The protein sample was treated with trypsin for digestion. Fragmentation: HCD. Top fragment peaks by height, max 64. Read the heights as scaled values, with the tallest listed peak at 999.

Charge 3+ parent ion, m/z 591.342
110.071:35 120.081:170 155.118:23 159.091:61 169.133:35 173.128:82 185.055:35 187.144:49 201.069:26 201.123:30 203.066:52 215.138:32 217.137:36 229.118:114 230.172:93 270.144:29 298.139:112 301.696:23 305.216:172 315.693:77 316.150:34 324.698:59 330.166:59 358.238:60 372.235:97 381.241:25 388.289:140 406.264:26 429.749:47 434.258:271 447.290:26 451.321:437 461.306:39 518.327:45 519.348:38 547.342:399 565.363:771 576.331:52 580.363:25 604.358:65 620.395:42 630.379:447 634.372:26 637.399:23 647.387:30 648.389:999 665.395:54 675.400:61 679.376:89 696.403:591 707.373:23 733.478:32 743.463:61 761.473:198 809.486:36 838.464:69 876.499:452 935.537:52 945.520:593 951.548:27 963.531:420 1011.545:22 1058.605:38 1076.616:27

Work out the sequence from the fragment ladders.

The precursor ion at m/z 591.342 carries charge 3+, so its neutral mass is 1771.004 Da.

y series | from C-terminus | start H2O + H+ (19.018):
y1 451.321: +432.303 = K(+304.21)
y2 565.363: +114.042 = N
y3 696.403: +131.040 = M
y4 809.486: +113.083 = L/I
y6 1011.545: +202.059 = a gap, perhaps A + M, or D + S
Subtracting the last y ion from MH+: 760.47 = a gap, left open

b series, read from the N-terminus, beginning at a proton (1.007):
b1 434.258: +433.251 = E with the terminal +304.21
b2 547.342: +113.084 = L/I
b3 648.389: +101.047 = T
b4 761.473: +113.084 = L/I
b5 876.499: +115.026 = D
b6 963.531: +87.032 = S
b7 1076.616: +113.085 = L/I
Spacing between the final b ion and MH+ minus water: 677.38 = a gap, left open

The matching peptide is (+304.21)-ELTIDSIMNK(+304.21); 1771.005 Da is its calculated mass. Telling L from I takes more than these masses.

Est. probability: 99%
Marked peaks:
  173.13 int. SI-CO
  185.06 int. DS-H2O
  187.14 int. LT-CO
  201.12 int. SI
  203.07 int. DS
  215.14 int. LT
  229.12 int. ID
  298.14 int. IDS-H2O
  305.22 cleaved tag
  316.15 int. IDS
  330.17 int. TID
  406.26 a1
  434.26 b1
  451.32 y1
  519.35 a2
  547.34 b2
  565.36 y2
  620.40 a3
  630.38 b3-H2O
  648.39 b3
  679.38 y3-NH3
  696.40 y3
  733.48 a4
  743.46 b4-H2O
  761.47 b4
  809.49 y4
  876.50 b5
  935.54 a6
  945.52 b6-H2O
  963.53 b6
  1011.55 y6
  1058.61 b7-H2O
  1076.62 b7